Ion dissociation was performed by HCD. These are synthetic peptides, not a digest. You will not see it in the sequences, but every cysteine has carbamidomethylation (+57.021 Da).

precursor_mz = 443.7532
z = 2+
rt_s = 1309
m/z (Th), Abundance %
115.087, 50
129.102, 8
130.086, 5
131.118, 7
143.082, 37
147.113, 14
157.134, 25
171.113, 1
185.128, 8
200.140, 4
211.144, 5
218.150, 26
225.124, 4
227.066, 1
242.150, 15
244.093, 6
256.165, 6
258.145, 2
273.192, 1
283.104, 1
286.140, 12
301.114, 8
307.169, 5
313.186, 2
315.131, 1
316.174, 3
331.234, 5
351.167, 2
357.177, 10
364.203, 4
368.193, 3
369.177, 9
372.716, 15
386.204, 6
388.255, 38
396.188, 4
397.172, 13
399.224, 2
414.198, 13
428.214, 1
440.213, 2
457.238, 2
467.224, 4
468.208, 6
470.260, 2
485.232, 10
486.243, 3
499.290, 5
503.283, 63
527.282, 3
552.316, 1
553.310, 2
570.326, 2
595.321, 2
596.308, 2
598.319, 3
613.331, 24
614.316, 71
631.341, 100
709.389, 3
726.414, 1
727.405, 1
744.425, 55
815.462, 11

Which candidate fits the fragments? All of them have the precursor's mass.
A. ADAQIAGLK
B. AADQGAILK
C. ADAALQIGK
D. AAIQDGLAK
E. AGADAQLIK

D

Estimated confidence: firm
Peaks accounted for:
ion	m/z
y(1)	147.113
y(2)	218.150
y(3)	331.234
y(4)	388.255
y(5)	503.283
y(6)	631.341
y(6)(2+)	316.174
y(7)	744.425
y(7)(2+)	372.716
y(8)	815.462
b(2)	143.082
b(3)	256.165
y(1)-H2O	129.102
y(1)-NH3	130.086
y(2)-H2O	200.140
y(6)-H2O	613.331
y(6)-NH3	614.316
y(6)-H2O(2+)	307.169
y(7)-H2O	726.414
y(7)-NH3	727.405
y(7)-NH3(2+)	364.203
a(2)	115.087
internal AI-CO	157.134
internal GL	171.113
internal AI	185.128
internal IQ	242.150
internal QD	244.093
internal DGL	286.140
internal QDG	301.114
internal AIQ	313.186
internal IQD	357.177
internal IQDG	414.198
internal AIQD	428.214